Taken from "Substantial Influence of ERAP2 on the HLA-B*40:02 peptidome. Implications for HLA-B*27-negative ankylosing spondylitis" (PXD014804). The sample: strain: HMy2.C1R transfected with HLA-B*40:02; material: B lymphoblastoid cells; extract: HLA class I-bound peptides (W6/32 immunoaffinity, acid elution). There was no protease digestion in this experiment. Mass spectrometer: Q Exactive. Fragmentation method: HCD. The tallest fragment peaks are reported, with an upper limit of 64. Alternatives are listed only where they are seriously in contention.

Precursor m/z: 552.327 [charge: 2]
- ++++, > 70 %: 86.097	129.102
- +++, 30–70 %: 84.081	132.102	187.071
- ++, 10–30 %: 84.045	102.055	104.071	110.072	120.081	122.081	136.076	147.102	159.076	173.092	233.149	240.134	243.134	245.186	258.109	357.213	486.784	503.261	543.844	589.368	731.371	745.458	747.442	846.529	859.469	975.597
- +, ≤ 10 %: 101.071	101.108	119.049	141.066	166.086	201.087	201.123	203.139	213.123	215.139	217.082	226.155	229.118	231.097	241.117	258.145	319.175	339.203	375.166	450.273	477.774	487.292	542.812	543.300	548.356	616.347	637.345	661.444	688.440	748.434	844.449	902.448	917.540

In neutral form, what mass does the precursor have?
Result 1102.639 Da; calc: (m/z − 1.00728) × 2.

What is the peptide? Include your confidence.
KEVPNYKLI
Chance of being right: 98%

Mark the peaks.
- 86.10: imm L/I
- 84.08: imm K-NH3
- 132.10: y1+
- 240.13: b2-H2O+
- 357.21: b3+
- 747.44: y6+
- 486.78: b8++
- 245.19: y2+
- 503.26: internal PNYK
- 102.06: imm E
- 84.05: imm E-H2O
- 136.08: imm Y
- 731.37: b6+
- 859.47: b7+
- 258.15: b2+
- 477.77: b8-H2O++
- 101.11: a1+
- 616.35: internal PNYKL
- 375.17: internal PNY
- 339.20: b3-H2O+
- 241.12: b2-NH3+